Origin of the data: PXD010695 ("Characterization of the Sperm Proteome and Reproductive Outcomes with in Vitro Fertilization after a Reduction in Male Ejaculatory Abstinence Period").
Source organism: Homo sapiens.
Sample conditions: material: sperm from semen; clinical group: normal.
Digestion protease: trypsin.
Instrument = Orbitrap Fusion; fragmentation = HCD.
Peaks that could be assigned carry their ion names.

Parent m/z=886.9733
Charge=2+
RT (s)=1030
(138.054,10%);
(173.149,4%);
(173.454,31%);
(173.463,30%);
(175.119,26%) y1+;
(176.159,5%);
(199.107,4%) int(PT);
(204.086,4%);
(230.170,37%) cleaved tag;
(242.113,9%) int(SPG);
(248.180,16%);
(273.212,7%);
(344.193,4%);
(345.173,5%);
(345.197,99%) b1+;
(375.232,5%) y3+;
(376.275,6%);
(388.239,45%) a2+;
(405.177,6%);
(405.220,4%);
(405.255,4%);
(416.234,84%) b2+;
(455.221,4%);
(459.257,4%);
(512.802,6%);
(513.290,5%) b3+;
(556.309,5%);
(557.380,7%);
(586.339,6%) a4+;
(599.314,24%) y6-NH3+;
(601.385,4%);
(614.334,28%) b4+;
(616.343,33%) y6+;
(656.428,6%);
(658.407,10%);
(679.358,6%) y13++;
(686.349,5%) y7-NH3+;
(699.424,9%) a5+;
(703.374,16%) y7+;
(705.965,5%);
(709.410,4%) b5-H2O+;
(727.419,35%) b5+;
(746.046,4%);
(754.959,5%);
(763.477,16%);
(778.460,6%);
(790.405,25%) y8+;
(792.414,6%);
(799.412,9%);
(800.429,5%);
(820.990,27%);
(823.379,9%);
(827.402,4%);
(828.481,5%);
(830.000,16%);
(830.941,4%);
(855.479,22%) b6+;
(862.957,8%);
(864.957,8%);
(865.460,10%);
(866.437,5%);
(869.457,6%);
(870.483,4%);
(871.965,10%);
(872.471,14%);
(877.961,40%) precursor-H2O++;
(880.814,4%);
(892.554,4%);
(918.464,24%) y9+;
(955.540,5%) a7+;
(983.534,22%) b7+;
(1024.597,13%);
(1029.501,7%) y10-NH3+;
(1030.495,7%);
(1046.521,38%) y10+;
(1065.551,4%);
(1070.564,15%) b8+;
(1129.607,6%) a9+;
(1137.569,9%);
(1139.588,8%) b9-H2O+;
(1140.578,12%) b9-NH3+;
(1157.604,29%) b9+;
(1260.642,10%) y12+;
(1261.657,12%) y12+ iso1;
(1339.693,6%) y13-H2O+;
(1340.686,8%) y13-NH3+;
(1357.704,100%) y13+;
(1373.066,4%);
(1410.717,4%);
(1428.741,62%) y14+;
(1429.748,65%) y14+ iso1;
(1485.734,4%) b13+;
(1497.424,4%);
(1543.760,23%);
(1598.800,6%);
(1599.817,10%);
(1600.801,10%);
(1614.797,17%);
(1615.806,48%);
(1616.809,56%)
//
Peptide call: [TMT6plex]-DAPTIQQSSPGSSLR [99%]
PTMs: a TMT 6/10/11-plex tag on the N-terminus
Chemical formula: C71[13C]4H126N21[15N]O27
Theoretical neutral mass: 1771.9267 Da
Precursor error: +3.0 ppm
Bonds covered: 12 of 14
Source protein: Sialidase-3 (NEU3, Q9UQ49)
Taxon: Homo sapiens